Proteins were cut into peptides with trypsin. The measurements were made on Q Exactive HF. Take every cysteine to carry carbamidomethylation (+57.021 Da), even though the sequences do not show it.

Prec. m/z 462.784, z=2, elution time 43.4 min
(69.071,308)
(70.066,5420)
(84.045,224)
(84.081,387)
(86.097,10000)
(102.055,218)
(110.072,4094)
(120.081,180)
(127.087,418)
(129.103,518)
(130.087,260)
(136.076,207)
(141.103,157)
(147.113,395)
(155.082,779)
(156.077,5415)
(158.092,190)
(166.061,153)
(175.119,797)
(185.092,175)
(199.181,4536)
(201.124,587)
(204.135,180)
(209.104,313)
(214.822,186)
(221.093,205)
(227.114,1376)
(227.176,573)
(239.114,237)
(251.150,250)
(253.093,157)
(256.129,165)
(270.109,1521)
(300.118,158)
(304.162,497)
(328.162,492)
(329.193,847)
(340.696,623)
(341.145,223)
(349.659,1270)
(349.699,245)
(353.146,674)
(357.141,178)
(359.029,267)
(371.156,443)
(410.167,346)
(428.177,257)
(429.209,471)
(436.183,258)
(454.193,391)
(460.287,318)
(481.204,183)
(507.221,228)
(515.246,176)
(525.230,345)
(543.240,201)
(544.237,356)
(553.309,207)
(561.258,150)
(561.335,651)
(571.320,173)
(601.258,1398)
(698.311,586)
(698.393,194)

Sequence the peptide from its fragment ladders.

The precursor is at m/z 462.784, its charge is 2+, and its neutral mass is 923.553 Da.

y ions read from the C-terminal end; the starting point is water plus a proton (19.018):
y1 175.119: +156.101 = R
y 460.287: +285.168 = residues left unassigned
y 561.335: +101.048 = T
y 698.393: +137.058 = H
MH+ exceeds the last y ion by 226.17, corresponding to possibly L/I + L/I

So far the sequence reads [226.17 Da]HT[285.168 Da]R, with masses in place of the unread parts.

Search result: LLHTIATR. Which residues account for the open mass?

LL weighs 226.168, for the gap of 226.17.
IAT weighs 285.169, for the gap of 285.168.
Calculated mass 923.555 Da; observed 923.553 Da.

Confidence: 95%
Fragment annotation:
175.119 y1+
460.287 y4+
561.335 y5+
698.393 y6+
349.699 y6++
227.176 b2+
158.092 y1-NH3+
329.193 y3-H2O+
340.696 y6-H2O++
199.181 a2+
239.114 internal-HT
251.150 internal-LH
86.097 imm(L/I)
110.072 imm(H)